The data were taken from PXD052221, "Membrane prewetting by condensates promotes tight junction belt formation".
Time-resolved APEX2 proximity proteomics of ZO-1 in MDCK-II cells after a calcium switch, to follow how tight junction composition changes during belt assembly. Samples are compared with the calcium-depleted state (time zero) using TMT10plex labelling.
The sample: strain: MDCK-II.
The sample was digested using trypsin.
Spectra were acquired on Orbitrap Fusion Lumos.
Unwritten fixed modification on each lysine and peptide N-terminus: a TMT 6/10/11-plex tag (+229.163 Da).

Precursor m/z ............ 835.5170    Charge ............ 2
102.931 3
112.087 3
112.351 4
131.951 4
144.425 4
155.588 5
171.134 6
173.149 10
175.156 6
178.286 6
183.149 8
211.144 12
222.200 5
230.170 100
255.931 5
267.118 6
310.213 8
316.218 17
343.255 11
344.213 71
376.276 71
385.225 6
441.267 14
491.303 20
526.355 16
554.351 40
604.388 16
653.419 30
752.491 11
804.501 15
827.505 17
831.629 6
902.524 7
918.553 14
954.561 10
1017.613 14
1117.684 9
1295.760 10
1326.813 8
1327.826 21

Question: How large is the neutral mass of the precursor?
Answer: From (m/z − 1.00728) × 2 we get 1669.019 Da.

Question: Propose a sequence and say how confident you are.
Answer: NPLVVNSIIDK (0.99)

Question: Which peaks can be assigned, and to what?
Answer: 183.149 internal PL-CO, 211.144 internal PL, 230.170 tag ion, 310.213 internal PLV, 316.218 a1, 344.213 b1, 376.276 y1, 441.267 b2, 491.303 y2, 526.355 a3, 554.351 b3, 604.388 y3, 653.419 b4, 752.491 b5, 804.501 y5, 918.553 y6, 1017.613 y7, 1326.813 y10

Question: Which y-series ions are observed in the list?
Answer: y1, y2, y3, y5, y6, y7 and y10.

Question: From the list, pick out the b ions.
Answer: b1, b2, b3, b4 and b5.

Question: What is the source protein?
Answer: rRNA adenine N(6)-methyltransferase (DIMT1, A0A8I3RUT0), residues 41 to 51; the same sequence is also encoded elsewhere (other genes: 5).

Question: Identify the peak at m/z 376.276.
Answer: You are looking at y1 at m/z 376.276, which corresponds to the last residue (K), charge 1+.